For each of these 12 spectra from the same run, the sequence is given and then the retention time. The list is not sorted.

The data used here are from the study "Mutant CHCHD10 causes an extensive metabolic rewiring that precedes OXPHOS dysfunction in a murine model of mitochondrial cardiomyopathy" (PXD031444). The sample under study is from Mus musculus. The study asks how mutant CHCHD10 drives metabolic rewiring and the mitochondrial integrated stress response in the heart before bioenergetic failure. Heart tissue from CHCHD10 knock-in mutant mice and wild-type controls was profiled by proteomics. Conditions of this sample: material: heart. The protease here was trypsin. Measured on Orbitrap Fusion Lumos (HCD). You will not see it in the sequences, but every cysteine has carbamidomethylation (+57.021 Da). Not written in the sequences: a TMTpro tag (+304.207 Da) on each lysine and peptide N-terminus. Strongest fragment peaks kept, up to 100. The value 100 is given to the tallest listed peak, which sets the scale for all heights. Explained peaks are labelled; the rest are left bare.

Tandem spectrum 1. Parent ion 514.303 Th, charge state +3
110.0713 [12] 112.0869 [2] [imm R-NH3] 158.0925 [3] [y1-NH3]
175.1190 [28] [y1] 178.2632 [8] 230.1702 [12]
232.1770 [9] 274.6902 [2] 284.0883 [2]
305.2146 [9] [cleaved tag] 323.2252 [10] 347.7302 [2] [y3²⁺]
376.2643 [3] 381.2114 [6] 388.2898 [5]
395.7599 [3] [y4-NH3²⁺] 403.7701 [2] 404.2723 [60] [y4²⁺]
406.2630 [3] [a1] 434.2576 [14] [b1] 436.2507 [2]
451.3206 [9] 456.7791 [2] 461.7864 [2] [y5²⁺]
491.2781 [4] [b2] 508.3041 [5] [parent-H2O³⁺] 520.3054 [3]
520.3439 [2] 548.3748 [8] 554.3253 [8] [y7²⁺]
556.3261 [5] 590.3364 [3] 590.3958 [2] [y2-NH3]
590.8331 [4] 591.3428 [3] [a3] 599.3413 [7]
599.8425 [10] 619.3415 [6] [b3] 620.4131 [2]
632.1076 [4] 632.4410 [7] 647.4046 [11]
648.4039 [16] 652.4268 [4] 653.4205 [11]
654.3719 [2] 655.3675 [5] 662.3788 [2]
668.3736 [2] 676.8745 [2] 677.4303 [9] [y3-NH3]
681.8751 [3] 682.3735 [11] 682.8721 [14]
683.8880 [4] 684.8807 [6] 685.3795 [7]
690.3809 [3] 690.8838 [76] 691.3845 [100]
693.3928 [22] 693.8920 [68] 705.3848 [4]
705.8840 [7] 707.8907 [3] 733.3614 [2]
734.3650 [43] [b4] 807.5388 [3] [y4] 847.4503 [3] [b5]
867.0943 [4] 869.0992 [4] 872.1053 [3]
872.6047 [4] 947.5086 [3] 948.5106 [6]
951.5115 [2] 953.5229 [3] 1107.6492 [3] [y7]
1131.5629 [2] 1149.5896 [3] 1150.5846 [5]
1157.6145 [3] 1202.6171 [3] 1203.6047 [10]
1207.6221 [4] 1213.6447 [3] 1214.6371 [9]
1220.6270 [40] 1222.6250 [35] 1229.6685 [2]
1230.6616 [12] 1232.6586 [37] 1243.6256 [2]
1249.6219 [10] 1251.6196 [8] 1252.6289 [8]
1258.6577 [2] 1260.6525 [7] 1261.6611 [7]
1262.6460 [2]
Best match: EGQDISKR
Match probability: 0.99
RT (min): 15.7

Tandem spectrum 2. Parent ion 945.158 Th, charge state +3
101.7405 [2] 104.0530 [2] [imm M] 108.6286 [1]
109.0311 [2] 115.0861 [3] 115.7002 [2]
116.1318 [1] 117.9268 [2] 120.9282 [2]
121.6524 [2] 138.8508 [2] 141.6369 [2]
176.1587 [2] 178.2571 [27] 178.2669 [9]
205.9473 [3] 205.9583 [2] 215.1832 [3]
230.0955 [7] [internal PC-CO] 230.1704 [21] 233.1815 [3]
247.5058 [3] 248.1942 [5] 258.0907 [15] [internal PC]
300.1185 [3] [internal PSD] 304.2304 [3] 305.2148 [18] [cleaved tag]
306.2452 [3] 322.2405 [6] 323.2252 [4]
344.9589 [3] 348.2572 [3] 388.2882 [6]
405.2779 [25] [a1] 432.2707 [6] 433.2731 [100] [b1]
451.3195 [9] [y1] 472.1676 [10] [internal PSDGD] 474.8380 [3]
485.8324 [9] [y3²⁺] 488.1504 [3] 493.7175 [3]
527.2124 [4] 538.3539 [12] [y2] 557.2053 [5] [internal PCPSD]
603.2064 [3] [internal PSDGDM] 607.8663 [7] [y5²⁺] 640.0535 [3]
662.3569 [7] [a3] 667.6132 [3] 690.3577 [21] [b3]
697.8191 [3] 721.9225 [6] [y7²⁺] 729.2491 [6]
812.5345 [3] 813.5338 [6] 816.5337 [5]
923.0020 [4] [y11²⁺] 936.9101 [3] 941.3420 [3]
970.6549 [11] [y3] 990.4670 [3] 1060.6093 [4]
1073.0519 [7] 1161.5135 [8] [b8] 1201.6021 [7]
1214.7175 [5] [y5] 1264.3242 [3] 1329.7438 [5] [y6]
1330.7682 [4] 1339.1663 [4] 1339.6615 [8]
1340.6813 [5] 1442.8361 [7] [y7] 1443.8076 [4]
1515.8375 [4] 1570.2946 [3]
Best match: QPCPSDGDMVIDEDKSK
Match probability: 0.99
RT (min): 45.6

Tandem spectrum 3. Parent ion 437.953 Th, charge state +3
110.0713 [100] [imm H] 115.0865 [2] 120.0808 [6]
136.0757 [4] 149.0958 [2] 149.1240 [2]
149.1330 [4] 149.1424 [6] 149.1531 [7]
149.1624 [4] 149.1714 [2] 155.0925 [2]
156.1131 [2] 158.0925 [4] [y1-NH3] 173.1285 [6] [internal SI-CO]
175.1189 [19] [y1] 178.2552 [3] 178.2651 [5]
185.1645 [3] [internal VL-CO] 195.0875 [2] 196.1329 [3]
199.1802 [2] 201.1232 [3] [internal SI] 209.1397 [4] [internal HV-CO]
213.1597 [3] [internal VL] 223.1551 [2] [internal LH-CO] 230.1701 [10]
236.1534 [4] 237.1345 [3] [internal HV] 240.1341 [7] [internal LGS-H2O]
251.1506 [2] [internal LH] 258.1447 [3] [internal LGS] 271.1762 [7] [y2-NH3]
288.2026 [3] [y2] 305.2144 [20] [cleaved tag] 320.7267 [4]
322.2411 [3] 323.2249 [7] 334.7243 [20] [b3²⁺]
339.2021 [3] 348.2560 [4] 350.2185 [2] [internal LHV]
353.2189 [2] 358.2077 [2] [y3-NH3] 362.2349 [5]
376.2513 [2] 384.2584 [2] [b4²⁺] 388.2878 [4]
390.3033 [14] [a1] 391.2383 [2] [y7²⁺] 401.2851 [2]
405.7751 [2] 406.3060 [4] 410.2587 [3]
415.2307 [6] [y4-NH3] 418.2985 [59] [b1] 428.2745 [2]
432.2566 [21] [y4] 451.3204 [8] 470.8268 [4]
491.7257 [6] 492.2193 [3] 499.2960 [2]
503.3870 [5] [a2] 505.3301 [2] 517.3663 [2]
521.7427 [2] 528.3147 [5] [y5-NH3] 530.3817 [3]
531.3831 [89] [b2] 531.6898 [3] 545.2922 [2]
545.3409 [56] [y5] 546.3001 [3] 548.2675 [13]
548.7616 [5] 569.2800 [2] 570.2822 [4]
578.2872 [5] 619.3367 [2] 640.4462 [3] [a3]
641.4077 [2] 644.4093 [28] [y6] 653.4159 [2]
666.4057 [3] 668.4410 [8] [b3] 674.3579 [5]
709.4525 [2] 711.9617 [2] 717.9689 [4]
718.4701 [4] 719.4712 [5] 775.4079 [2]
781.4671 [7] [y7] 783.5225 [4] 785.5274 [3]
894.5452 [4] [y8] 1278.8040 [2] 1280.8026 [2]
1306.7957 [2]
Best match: ILHVLGSIR
Match probability: 0.99
RT (min): 68.6

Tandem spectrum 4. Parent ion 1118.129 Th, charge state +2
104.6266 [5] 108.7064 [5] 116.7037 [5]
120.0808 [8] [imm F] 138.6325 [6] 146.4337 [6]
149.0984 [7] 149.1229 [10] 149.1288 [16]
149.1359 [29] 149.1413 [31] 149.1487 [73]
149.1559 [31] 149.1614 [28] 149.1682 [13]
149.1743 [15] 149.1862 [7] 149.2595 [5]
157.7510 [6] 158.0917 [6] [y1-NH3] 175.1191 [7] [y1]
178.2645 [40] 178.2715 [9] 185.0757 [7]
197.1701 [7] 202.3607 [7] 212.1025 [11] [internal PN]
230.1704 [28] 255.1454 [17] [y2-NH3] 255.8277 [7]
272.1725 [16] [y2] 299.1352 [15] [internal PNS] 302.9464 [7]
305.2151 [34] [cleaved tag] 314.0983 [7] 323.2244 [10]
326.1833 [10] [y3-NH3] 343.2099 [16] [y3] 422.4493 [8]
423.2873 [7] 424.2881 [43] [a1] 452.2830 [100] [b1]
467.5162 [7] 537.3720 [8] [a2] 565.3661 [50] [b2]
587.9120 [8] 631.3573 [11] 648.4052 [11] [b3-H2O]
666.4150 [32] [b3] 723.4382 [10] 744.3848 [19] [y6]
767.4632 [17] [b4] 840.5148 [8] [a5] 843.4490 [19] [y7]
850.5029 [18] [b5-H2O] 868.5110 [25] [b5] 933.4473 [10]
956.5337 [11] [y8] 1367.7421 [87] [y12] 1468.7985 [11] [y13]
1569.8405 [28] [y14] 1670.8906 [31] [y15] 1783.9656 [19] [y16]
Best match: FLTTTPNSLLVSWQAPR
Match probability: 0.99
RT (min): 98.9

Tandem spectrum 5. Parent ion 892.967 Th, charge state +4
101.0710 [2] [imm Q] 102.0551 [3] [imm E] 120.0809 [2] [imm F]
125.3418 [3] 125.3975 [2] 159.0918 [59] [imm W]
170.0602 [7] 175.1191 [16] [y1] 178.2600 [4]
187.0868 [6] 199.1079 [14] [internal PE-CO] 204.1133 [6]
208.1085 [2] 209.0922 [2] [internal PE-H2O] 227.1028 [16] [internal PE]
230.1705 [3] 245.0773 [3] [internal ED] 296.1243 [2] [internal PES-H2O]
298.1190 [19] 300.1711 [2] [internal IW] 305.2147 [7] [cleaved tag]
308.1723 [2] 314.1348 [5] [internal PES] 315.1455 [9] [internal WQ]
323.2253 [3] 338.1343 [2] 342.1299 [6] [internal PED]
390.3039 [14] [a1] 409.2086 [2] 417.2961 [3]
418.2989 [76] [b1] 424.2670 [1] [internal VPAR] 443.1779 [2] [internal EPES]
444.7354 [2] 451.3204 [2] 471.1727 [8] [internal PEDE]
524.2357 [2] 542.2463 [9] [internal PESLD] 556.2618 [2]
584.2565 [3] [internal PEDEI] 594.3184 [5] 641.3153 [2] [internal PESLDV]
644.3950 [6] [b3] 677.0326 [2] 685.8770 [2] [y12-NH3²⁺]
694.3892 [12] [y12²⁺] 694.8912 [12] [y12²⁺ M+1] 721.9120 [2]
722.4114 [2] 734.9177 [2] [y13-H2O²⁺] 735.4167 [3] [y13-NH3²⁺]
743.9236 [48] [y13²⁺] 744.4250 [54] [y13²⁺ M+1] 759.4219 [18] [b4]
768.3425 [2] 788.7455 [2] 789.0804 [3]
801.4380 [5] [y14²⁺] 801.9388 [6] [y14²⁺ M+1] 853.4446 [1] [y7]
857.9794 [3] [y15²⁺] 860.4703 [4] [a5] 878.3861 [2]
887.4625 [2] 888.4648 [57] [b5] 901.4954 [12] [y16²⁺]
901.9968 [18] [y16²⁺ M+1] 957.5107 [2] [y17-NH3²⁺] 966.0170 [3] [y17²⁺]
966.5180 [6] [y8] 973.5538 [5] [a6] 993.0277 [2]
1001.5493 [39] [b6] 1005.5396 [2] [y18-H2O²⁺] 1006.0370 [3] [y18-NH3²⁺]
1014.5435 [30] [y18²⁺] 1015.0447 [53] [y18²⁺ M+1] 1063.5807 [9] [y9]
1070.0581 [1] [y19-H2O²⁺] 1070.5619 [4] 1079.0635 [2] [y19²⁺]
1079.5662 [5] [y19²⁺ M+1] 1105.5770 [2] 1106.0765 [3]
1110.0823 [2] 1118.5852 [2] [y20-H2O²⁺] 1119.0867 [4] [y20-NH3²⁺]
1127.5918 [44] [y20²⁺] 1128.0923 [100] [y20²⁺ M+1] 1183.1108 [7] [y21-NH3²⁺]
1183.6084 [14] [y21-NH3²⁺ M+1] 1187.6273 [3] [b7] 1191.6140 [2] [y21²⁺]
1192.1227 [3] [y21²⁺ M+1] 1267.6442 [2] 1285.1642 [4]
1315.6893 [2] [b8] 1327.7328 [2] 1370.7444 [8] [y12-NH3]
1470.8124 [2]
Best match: IPEDEIWQPEPESLDVPARPITSTFLER
Match probability: 0.99
RT (min): 93.6

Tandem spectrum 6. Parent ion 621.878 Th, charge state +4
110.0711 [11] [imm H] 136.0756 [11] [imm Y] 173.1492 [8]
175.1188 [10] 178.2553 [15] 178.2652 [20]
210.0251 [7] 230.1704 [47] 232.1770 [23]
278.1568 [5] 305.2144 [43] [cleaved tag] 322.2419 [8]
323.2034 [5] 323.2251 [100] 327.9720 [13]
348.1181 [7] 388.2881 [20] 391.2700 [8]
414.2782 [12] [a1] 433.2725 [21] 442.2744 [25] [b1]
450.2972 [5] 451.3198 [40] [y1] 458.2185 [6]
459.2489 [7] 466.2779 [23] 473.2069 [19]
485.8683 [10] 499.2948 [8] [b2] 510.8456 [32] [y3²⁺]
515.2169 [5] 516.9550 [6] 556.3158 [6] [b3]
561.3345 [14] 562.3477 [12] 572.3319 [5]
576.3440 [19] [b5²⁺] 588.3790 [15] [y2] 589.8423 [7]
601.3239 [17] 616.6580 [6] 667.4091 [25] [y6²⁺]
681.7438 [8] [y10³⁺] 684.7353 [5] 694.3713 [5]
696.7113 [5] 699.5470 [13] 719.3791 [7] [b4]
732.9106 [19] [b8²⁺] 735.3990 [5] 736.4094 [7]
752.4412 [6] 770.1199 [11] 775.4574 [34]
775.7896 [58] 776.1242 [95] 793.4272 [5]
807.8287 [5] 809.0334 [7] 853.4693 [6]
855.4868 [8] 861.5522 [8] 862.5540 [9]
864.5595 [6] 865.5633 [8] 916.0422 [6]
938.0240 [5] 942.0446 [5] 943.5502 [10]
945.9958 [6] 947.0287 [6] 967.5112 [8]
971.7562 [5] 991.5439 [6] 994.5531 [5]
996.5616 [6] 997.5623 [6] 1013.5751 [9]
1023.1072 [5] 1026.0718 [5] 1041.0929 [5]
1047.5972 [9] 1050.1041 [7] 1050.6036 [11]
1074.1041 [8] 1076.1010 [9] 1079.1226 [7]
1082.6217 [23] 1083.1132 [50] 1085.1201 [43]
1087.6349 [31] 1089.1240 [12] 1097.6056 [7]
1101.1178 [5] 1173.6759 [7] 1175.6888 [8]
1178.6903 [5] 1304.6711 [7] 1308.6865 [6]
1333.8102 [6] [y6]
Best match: HGGYKPTDKHK
Match probability: 0.99
RT (min): 16.0

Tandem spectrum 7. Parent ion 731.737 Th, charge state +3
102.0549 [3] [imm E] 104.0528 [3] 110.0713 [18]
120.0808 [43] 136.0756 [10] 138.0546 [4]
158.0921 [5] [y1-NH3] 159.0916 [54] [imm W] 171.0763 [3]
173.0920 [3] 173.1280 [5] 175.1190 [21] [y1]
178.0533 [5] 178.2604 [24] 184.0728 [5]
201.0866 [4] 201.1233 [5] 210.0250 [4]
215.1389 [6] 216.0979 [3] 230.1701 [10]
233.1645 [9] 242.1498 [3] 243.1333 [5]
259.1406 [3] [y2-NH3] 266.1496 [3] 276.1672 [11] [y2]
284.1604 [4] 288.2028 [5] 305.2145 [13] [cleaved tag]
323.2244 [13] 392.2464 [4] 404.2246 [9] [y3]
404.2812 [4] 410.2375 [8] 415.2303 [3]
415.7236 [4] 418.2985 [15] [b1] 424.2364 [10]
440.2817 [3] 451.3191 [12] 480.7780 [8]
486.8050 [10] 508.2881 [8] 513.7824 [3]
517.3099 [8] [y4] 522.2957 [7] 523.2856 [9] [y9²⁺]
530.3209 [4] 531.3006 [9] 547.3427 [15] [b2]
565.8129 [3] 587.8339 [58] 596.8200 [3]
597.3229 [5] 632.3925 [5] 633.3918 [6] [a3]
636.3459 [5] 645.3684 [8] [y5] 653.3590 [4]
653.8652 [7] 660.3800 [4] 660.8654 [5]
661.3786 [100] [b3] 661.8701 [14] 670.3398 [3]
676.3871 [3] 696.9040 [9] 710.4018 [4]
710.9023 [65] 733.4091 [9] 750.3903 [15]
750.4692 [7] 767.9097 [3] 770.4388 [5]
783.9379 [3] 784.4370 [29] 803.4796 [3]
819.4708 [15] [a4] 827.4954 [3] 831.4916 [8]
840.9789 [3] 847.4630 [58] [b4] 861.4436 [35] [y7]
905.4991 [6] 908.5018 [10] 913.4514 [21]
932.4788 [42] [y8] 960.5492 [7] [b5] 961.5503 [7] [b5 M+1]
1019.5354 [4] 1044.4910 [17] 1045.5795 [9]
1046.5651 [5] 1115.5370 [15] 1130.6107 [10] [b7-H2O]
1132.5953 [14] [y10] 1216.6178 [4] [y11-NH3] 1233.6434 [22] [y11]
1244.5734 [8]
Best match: LENWITSLAESQLQTR
Match probability: 0.99
RT (min): 114.9

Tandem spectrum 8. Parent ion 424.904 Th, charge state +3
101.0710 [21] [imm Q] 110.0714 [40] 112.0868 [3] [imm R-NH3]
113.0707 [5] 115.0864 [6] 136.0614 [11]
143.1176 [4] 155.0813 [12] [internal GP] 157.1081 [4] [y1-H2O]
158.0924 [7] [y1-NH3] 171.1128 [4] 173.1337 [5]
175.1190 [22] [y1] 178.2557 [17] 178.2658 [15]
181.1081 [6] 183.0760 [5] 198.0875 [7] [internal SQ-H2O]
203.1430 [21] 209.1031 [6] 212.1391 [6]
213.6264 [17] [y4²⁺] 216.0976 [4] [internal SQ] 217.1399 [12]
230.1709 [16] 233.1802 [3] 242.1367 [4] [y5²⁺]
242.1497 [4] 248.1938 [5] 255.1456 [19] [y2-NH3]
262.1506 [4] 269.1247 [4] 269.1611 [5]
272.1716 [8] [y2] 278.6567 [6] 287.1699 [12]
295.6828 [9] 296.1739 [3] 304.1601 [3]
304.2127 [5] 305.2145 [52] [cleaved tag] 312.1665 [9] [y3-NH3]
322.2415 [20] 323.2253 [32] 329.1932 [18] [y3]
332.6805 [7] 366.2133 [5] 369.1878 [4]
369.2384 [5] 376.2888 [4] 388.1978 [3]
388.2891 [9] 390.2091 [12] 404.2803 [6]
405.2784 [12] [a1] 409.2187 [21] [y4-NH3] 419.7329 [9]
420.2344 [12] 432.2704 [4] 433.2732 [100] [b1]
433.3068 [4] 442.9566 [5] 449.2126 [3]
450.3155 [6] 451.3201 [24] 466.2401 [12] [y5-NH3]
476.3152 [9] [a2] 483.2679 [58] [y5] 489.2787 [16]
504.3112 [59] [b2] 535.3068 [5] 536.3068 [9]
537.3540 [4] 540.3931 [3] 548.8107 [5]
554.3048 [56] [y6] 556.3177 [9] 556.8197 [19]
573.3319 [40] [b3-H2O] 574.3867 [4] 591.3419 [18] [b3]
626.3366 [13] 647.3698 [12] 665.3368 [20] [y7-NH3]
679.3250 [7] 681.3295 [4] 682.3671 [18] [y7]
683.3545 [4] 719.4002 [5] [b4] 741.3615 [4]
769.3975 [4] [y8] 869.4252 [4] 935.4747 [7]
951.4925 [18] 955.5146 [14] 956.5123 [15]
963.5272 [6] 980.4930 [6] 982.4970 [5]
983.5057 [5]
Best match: QASQAGPGPR
Match probability: 0.99
RT (min): 10.6

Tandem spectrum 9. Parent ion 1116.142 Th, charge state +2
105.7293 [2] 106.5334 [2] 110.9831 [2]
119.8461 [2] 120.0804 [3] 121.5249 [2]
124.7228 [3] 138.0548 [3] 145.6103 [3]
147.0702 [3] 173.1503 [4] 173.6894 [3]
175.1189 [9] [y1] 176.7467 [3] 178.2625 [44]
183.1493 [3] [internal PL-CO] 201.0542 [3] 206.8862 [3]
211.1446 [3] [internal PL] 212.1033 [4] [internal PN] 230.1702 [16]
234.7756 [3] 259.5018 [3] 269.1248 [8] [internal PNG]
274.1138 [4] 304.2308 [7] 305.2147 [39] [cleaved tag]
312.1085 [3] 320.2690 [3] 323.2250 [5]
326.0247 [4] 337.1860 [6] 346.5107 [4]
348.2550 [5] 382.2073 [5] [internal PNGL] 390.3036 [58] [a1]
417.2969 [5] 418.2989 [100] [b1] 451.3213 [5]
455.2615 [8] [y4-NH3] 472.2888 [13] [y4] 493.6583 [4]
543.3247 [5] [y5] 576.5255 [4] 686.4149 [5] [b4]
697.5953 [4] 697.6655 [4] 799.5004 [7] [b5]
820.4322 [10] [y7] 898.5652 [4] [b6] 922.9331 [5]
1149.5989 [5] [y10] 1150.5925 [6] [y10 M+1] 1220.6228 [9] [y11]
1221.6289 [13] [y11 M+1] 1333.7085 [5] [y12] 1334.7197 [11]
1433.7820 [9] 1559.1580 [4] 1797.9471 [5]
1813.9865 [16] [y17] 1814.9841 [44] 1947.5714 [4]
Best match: LPNGLVIASLENYAPLSR
Match probability: 0.99
RT (min): 105.0

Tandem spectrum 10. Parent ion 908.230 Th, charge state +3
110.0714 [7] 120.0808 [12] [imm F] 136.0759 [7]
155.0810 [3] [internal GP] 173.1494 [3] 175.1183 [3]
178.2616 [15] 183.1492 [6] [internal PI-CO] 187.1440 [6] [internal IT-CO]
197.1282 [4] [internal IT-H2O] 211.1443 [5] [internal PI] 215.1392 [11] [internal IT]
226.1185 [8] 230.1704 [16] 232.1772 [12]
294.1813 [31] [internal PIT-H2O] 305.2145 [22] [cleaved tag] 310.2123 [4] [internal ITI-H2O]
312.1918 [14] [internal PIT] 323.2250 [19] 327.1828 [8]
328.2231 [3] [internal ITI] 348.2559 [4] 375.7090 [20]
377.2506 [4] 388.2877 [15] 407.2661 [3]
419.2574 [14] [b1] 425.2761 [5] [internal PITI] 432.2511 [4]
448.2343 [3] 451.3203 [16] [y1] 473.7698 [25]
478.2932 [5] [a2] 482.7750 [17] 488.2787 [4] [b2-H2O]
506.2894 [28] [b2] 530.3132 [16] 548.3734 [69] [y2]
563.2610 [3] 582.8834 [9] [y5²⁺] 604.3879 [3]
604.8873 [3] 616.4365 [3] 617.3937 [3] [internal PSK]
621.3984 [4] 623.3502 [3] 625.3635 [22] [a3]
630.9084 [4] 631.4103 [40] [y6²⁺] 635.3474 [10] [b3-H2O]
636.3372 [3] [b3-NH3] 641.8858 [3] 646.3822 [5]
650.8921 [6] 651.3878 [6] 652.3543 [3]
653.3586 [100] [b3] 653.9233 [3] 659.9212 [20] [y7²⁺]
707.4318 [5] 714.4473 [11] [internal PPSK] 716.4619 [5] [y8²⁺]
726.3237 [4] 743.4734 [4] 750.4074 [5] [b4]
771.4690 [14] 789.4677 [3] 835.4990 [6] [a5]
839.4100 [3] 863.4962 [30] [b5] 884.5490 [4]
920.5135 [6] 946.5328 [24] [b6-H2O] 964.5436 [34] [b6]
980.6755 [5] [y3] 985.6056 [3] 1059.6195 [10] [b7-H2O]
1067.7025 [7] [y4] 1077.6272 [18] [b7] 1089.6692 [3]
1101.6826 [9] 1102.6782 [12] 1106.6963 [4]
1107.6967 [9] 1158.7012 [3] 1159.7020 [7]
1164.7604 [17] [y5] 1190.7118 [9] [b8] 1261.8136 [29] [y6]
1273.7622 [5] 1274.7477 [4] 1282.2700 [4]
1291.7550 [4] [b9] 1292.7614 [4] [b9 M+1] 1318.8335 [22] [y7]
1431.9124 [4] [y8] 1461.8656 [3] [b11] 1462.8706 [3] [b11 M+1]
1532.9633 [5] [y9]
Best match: NSFPITIITLGPPSKPK
Match probability: 0.99
RT (min): 88.2

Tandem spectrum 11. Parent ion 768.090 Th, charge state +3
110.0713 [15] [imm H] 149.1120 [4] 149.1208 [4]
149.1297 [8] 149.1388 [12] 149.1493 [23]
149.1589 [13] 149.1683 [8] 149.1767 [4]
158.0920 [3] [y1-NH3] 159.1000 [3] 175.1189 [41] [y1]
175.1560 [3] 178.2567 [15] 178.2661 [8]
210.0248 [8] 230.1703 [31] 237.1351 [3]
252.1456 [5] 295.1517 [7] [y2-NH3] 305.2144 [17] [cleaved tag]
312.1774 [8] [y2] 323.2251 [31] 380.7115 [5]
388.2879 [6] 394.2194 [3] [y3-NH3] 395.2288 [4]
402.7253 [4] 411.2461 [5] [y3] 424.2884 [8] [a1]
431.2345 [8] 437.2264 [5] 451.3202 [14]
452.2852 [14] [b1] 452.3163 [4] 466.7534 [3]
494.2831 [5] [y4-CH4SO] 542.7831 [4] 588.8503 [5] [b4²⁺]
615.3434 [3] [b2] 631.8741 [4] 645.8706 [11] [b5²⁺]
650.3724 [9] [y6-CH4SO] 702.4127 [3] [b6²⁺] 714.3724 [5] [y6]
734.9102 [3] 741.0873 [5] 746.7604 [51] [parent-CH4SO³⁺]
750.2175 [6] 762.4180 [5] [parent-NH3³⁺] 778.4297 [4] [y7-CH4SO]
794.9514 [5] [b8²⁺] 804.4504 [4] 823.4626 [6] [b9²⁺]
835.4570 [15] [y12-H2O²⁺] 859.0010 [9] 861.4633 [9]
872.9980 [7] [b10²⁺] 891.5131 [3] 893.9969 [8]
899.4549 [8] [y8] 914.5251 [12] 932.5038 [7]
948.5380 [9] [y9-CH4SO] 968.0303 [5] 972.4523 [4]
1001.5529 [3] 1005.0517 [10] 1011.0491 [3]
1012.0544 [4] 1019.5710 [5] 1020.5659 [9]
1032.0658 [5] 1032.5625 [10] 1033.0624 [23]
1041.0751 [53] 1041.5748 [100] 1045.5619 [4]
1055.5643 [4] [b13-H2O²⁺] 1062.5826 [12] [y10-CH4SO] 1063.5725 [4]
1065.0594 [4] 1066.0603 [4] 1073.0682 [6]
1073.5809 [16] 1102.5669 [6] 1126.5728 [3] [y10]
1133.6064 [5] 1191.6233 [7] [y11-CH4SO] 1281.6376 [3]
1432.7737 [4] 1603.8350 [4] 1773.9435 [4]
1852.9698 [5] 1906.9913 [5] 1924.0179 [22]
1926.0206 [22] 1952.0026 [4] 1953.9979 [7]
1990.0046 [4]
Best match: FYKENLGQGVM(ox)VHR
Match probability: 0.99
RT (min): 44.8

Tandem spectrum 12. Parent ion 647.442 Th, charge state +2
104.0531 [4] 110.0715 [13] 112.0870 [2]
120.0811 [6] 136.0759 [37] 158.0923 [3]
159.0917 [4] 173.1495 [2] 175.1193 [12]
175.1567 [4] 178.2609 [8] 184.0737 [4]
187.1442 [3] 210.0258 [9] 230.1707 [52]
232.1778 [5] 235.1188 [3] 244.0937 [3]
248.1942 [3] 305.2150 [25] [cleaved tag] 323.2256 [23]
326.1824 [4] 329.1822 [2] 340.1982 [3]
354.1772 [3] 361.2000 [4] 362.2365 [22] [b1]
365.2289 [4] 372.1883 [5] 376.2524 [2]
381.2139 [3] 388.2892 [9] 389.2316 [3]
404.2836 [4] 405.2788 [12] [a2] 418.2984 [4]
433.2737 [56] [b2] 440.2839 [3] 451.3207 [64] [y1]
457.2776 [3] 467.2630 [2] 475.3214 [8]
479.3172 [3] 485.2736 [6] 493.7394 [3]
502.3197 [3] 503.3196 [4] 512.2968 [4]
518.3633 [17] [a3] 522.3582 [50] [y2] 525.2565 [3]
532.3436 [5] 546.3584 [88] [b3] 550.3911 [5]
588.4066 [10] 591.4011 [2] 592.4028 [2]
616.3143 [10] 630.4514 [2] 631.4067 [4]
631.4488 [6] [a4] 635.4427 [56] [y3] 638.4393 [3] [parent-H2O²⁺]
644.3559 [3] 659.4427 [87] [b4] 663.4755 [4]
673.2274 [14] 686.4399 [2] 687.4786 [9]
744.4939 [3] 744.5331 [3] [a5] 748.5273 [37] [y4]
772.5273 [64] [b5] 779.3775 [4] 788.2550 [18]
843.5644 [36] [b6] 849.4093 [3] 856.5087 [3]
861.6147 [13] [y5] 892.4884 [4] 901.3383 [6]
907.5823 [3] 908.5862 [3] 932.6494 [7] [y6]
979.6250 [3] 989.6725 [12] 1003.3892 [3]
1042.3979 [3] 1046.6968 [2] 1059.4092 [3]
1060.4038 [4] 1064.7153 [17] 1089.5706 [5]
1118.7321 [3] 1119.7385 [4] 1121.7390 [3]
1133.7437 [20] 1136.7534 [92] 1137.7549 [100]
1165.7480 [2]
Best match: GAIILAK
Match probability: 0.99
RT (min): 56.1